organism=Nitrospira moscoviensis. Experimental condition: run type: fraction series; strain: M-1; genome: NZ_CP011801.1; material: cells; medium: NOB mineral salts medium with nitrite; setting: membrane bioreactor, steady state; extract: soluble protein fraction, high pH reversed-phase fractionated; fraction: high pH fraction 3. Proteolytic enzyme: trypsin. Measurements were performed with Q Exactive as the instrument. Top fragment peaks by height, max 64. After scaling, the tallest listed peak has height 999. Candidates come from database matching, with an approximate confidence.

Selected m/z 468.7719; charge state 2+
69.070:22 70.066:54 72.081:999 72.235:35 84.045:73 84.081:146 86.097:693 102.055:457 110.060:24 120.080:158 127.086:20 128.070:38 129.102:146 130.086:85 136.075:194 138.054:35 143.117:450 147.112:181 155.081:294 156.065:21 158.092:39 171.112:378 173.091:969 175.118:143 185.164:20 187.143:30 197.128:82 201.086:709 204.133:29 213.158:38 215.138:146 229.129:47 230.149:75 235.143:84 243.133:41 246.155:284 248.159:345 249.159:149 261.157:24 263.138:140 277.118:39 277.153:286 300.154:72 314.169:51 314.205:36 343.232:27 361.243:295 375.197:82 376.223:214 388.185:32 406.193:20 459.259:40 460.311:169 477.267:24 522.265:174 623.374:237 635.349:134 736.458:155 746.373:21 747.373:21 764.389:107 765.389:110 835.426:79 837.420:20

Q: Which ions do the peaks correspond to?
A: 147.11 -> y1 +K | 248.16 -> y2 +T | 361.24 -> y3 +L | 460.31 -> y4 +V | 623.37 -> y5 +Y | 736.46 -> y6 +I | 201.09 -> b2 +AE | 314.17 -> b3 +I | 129.10 -> y1-18 | 130.09 -> y1-17 | 230.15 -> y2-18 | 343.23 -> y3-18 | 173.09 -> a2 | 185.16 -> int VL-28 | 187.14 -> int LT-28 | 197.13 -> int LT-18 | 213.16 -> int VL | 215.14 -> int LT | 235.14 -> int YV-28 | 243.13 -> int EI | 249.16 -> int IY-28 | 263.14 -> int YV | 277.15 -> int IY | 314.21 -> int VLT | 376.22 -> int IYV | 388.19 -> int EIY-18 | 406.19 -> int EIY | 477.27 -> int YVLT | 72.08 -> immonium V | 84.05 -> immonium E-18 | 84.08 -> immonium K-17 | 86.10 -> immonium L/I | 102.06 -> immonium E | 136.08 -> immonium Y

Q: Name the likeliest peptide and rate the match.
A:
1) AEIYVLTK, confident, 99%
Apparently also in the isolation window: VAELFEAR (2+, m/z 467.75): 171.11 -> b2 | 175.12 -> y1 | 246.16 -> y2 | 300.15 -> b3 | 375.20 -> y3 | 522.27 -> y4 | 635.35 -> y5 | 764.39 -> y6 | 835.43 -> y7